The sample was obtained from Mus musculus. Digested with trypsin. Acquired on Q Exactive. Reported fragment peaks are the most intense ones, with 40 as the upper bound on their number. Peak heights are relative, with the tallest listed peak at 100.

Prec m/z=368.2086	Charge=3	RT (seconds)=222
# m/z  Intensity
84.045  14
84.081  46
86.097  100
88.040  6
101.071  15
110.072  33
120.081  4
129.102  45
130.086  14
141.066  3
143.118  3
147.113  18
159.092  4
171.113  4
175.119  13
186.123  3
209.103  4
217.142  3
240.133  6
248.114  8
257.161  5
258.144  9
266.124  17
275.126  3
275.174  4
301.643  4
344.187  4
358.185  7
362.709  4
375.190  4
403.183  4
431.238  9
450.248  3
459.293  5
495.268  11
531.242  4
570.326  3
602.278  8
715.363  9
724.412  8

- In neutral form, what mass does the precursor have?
  The neutral mass is 1101.604 Da, from (m/z − 1.00728) × 3.

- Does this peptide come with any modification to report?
  None to report.

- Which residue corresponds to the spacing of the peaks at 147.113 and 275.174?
  The observed gap, 128.061, agrees with the residue mass of glutamine (Q), 128.059.

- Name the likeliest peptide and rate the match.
  LGAHHQALQK
Conf.: 99%

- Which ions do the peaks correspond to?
    84.045 imm(Q-NH3)
  84.081 imm(K-NH3)
  86.097 imm(L/I)
  101.071 imm(Q)
  110.072 imm(H)
  129.102 y_1-H2O+
  130.086 y_1-NH3+
  143.118 a_2+
  147.113 y_1+
  171.113 b_2+
  209.103 int(AH)
  257.161 y_2-H2O+
  258.144 y_2-NH3+
  266.124 int(HQ)
  275.126 int(HH)
  275.174 y_2+
  358.185 b_7++
  362.709 y_6++
  403.183 int(HHQ)
  431.238 y_7++
  450.248 int(HQAL)
  459.293 y_4+
  495.268 y_9++
  570.326 y_5-NH3+
  715.363 b_7+
  724.412 y_6+

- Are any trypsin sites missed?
  Missed cleavages: none.